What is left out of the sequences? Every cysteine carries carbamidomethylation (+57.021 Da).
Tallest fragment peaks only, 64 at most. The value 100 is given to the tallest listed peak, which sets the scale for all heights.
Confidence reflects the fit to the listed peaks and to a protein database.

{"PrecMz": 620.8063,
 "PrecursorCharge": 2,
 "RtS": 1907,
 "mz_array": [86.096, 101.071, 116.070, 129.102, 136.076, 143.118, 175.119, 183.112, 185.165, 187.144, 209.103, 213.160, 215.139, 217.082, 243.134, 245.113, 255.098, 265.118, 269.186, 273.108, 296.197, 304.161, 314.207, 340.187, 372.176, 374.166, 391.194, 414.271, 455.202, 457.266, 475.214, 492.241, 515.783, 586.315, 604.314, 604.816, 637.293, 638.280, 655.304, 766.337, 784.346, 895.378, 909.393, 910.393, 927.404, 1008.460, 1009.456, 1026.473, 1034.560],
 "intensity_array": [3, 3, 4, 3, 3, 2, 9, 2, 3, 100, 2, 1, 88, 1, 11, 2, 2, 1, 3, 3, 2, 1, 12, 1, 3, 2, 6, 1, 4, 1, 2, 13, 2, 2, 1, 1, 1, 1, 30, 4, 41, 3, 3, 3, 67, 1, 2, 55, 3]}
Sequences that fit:
  TLVE[Methyl]EYTSER - 90%
Modified residues: methylation on E4
Molecular formula: C53H85N13O21
Monoisotopic mass: 1239.5983 Da
Error: -0.2 ppm
What each peak is:
86.096 imm. L/I
136.076 imm. Y
175.119 y1
185.165 internal-LV-CO
187.144 a2
213.160 internal-LV
215.139 b2
217.082 internal-SE
243.134 internal-VE[Methyl]
245.113 internal-E[Methyl]E-CO
255.098 internal-E[Methyl]E-H2O
265.118 internal-YT
273.108 internal-E[Methyl]E
296.197 b3-H2O
304.161 y2
314.207 b3
372.176 internal-VE[Methyl]E
374.166 y3-NH3
391.194 y3
455.202 y7-H2O 2+
457.266 b4
475.214 y4-NH3
492.241 y4
637.293 y5-H2O
638.280 y5-NH3
655.304 y5
766.337 y6-H2O
784.346 y6
909.393 y7-H2O
927.404 y7
1008.460 y8-H2O
1009.456 y8-NH3
1026.473 y8

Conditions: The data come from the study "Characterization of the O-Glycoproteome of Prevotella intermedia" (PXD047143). The sample was prepared from Prevotella intermedia ATCC 25611 = DSM 20706. Sample details: strain: ATCC 25611. Digestion enzyme: trypsin. Instrument: Orbitrap Fusion Lumos.